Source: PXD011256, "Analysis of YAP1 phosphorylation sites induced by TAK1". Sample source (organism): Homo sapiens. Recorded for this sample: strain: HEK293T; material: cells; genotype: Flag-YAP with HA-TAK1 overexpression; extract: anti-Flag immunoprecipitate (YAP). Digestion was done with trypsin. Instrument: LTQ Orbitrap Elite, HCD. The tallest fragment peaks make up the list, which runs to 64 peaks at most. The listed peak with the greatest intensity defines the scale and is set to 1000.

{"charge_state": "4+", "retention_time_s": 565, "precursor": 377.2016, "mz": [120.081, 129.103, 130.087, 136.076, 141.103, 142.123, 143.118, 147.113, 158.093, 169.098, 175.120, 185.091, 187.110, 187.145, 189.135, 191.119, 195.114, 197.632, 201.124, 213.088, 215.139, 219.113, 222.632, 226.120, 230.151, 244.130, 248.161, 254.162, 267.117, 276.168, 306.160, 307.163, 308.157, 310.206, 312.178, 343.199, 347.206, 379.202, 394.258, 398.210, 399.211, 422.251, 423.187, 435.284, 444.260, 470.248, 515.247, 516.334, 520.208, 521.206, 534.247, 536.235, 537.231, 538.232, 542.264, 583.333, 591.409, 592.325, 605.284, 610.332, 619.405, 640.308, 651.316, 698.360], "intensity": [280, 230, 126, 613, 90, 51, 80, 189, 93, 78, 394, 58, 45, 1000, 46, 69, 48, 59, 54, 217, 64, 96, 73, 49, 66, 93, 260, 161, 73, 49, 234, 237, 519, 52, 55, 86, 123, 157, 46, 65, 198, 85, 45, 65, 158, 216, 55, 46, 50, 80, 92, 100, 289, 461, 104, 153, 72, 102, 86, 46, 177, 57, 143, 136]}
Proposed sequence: PRPATSTPDLASHR (near certain)
Elemental formula: C63H104N22O21
Share of listed intensity explained: 19%
Bond coverage: 10 of 13
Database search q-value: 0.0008
Organism: Homo sapiens
Precursor neutral mass: 1504.777 Da
Order taken from the database: P1-R2, P3-A4, T5-S6
Assignments:
- 158.09: y1-NH3
- 175.12: y1
- 195.11: y5^3
- 254.16: b2
- 312.18: y2
- 394.26: a4
- 398.21: y7^2
- 399.21: y3
- 422.25: b4
- 470.25: y4
- 583.33: y5
- 592.33: b6-H2O
- 610.33: b6
- 698.36: y6